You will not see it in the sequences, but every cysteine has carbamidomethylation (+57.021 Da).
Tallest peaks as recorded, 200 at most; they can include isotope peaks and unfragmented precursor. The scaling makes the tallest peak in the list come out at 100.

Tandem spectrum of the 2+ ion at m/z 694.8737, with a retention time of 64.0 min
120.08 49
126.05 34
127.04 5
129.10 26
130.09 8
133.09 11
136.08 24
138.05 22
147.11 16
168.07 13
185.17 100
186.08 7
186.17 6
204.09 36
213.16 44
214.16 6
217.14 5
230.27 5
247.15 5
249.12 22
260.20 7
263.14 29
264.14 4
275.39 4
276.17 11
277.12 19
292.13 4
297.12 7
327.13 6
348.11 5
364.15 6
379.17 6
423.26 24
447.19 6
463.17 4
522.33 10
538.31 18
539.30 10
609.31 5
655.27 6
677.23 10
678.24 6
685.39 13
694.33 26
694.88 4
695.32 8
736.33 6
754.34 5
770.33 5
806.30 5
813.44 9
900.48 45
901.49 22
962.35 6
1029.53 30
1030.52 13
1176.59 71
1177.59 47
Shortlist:
1. LVFESQYVYLK | 0.99
Modifications: none; Monoisotopic mass: 1387.7388 Da; Mass error: -4.2 ppm; Backbone bonds with an ion: 9 of 10; From protein: DNA, SC038 (AO090038000471, Q2U2F8); Protein positions: 156-166; Taxon: Aspergillus oryzae; Residues whose order the peaks leave open: L1-V2
Fragment assignments: 147.11 (y1), 260.20 (y2), 423.26 (y3), 522.33 (y4), 685.39 (y5), 813.44 (y6), 900.48 (y7), 1029.53 (y8), 1176.59 (y9), 213.16 (b2), 129.10 (y1-H2O), 130.09 (y1-NH3), 185.17 (a2), 694.88 (prec²⁺), 247.15 (int VF), 249.12 (int FE-CO), 263.14 (int YV), 277.12 (int FE), 120.08 (imm F), 136.08 (imm Y), 186.17 (a2 iso1), 214.16 (b2 iso1), 264.14 (int YV iso1), 901.49 (y7 iso1), 1177.59 (y9 iso1)

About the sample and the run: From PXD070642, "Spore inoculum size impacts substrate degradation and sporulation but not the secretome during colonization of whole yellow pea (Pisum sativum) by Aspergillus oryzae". The study's record names Lathyrus oleraceus and Aspergillus oryzae RIB40. The study asks how spore inoculum size affects solid-state fermentation of whole yellow pea by Aspergillus oryzae, grown for 7 days. Aqueous extracts of colonized peas from different inoculum sizes were compared by secretome proteomics, alongside enzyme assays, colonization, biomass loss and sporulation. Sample conditions: material: aqueous extract of colonized pea; time: 7 days; medium: whole yellow pea (solid-state fermentation). The sample was digested using trypsin. Data were collected on Orbitrap Exploris 480.